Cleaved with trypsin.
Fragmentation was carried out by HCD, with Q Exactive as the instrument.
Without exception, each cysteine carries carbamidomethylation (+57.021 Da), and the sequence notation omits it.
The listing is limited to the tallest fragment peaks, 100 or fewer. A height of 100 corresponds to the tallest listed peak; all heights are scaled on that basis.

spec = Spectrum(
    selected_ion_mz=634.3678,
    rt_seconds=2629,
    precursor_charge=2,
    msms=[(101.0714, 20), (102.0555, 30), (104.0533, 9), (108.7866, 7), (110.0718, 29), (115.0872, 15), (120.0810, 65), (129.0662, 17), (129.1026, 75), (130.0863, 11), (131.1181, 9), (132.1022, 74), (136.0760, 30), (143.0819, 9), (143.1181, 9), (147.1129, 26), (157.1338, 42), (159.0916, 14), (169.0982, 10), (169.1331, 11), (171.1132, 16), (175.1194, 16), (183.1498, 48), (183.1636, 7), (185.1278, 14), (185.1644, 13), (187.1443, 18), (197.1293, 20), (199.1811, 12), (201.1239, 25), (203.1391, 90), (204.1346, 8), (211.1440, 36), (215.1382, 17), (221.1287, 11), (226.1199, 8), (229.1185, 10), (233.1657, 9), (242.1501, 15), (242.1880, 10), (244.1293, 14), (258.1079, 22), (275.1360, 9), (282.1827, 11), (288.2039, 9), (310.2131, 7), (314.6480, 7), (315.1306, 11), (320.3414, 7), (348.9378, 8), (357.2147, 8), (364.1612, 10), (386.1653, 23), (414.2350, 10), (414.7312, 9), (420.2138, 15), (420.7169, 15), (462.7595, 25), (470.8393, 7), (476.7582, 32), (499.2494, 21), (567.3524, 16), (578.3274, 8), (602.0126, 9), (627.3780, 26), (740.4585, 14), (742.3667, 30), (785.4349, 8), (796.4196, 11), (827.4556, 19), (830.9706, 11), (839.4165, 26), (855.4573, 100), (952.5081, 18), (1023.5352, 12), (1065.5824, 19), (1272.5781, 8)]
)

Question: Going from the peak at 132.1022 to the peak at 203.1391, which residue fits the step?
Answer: The spacing of 71.0369 matches alanine (A), whose residue mass is 71.0371.

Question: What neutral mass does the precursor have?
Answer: Computed: 1266.721 Da. Method: (m/z − 1.00728) × 2.

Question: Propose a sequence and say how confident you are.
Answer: AGEQIKDIPIAI
Confidence in the match: firm
Alternatives: nothing close

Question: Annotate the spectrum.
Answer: [(855.4573, "b8"), (203.1391, "y2"), (132.1022, "y1"), (476.7582, "b9^2"), (742.3667, "b7"), (102.0555, "immonium E"), (386.1653, "b4"), (258.1079, "b3"), (499.2494, "b5"), (101.0714, "a2"), (827.4556, "a8"), (1065.5824, "b10"), (952.5081, "b9"), (129.0662, "b2"), (185.1278, "y2-H2O"), (315.1306, "internal-GEQ"), (282.1827, "internal-PIA"), (357.2147, "internal-IKD")]

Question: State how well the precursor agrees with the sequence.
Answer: Calculated m/z: 634.3665; error: +2.1 ppm.

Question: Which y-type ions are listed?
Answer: y1 and y2.